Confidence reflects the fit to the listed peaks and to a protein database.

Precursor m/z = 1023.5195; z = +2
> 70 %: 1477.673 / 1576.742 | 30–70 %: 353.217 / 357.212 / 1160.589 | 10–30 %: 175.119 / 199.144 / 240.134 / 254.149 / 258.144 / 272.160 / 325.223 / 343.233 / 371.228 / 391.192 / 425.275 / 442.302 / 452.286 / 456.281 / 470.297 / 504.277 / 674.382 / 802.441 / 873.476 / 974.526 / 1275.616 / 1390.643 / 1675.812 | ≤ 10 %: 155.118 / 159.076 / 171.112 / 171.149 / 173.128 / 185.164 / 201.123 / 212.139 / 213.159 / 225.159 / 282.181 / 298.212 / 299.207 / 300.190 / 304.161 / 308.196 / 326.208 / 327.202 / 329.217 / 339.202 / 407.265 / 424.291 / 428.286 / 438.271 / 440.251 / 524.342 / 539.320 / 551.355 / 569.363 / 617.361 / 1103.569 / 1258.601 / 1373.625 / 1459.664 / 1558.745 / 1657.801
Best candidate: IGTVVVSDDGETAQGILSER
Probability: 99%
Molecular formula: C85H144N24O34; Calculated monoisotopic mass: 2045.0277 Da; Error: -1.6 ppm; Matched intensity: 85%; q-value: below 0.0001; Precursor neutral mass: 2045.024 Da; Stretches of unproven order: I1-G2
Peak annotations: 175.12 y1 | 304.16 y2 | 391.19 y3 | 504.28 y4 | 617.36 y5 | 674.38 y6 | 802.44 y7 | 873.48 y8 | 974.53 y9 | 1103.57 y10 | 1160.59 y11 | 1275.62 y12 | 1390.64 y13 | 1477.67 y14 | 1576.74 y15 | 1675.81 y16 | 171.11 b2 | 272.16 b3 | 371.23 b4 | 470.30 b5 | 569.36 b6 | 1373.63 y13-NH3 | 1459.66 y14-H2O | 1558.75 y15-H2O | 1657.80 y16-H2O | 254.15 b3-H2O | 353.22 b4-H2O | 452.29 b5-H2O | 551.36 b6-H2O | 343.23 a4 | 442.30 a5 | 159.08 internal GT | 171.15 internal VV-CO | 173.13 internal TV-CO | 199.14 internal VV | 201.12 internal TV | 240.13 internal GTV-H2O | 258.14 internal GTV | 282.18 internal TVV-H2O | 298.21 internal VVV | 300.19 internal TVV | 357.21 internal GTVV

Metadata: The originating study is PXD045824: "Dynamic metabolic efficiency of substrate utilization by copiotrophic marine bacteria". Organisms in this study: Alteromonas macleodii and Ruegeria pomeroyi DSS-3. Enzyme: trypsin. Instrument | Orbitrap Fusion.